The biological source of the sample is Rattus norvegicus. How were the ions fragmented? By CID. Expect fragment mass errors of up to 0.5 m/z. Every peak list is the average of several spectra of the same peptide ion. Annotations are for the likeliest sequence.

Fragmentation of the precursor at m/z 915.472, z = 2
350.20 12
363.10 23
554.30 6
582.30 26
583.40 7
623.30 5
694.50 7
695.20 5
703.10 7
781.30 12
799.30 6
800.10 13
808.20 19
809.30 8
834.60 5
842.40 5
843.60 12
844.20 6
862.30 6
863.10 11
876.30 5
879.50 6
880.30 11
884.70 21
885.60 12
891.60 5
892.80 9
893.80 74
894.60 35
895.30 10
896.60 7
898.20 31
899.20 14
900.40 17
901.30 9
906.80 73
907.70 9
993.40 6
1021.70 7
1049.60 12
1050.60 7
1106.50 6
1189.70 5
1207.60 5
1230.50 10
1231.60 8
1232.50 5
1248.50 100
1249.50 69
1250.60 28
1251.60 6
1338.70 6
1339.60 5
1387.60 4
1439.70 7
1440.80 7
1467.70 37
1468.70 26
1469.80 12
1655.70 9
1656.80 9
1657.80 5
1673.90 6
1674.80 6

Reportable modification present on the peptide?
None.

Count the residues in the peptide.
18 amino acid residues.

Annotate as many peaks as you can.
363.10 -> y(3), 623.30 -> y(5), 781.30 -> y(7), 993.40 -> y(9), 1248.50 -> y(12), 808.20 -> y(15)²⁺, 843.60 -> y(16)²⁺, 582.30 -> b(6), 1049.60 -> b(11), 1106.50 -> b(12), 1207.60 -> b(13), 1338.70 -> b(14), 1467.70 -> b(15), 800.10 -> b(16)²⁺, 1655.70 -> b(17), 876.30 -> y(8)-H2O, 1230.50 -> y(12)-H2O, 1387.60 -> y(13)-NH3, 863.10 -> y(17)-H2O²⁺, 1189.70 -> b(13)-H2O, 554.30 -> a(6), 1439.70 -> a(15), 906.80 -> p-H2O²⁺, 583.40 -> b(6)+i, 1050.60 -> b(11)+i, 1249.50 -> y(12)+i, 1339.60 -> b(14)+i, 1468.70 -> b(15)+i, 1656.80 -> b(17)+i

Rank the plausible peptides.
SGAPLRPGTVLGTMEMGR
Confidence: near certain, 99%

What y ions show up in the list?
y3, y5, y7, y9, y12, y15 and y16.

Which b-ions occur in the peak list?
b6, b11, b12, b13, b14, b15, b16 and b17.

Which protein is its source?
Aflatoxin B1 aldehyde reductase member 2 (Akr7a2, Q8CG45), residues 40 to 57.

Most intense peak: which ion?
The peak at m/z 1248.50 is assigned to y(12), which represents the last 12 residues (PGTVLGTMEMGR), charge 1+.